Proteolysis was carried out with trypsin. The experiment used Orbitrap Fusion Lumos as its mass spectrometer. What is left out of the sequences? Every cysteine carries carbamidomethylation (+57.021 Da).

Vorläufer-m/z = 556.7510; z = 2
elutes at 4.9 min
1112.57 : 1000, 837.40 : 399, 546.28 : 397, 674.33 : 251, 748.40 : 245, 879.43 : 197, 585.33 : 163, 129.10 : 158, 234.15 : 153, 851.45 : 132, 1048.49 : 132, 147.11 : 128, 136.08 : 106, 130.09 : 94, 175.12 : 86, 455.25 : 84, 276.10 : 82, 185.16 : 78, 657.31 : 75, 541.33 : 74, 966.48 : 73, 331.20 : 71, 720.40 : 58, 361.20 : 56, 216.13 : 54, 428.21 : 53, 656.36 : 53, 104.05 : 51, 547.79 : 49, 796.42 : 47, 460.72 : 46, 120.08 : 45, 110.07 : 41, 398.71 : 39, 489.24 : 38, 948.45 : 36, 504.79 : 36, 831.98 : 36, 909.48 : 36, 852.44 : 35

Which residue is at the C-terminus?
Arginine, written R.

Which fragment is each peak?
immonium M at 104.05, immonium Y at 136.08, y1 at 175.12, b3 at 276.10, y2 at 361.20, y4 at 546.28, y5-NH3 at 657.31, y5 at 674.33, y6 at 837.40

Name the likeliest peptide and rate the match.
AGM(ox)YQGQWR
Match confidence: 0.99

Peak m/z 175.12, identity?
m/z 175.12 is assigned as y1, that is, the last residue (R), charge 1+.

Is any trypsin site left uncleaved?
Missed cleavages: none.

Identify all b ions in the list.
b3.

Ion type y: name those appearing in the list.
y1, y2, y4, y5 and y6.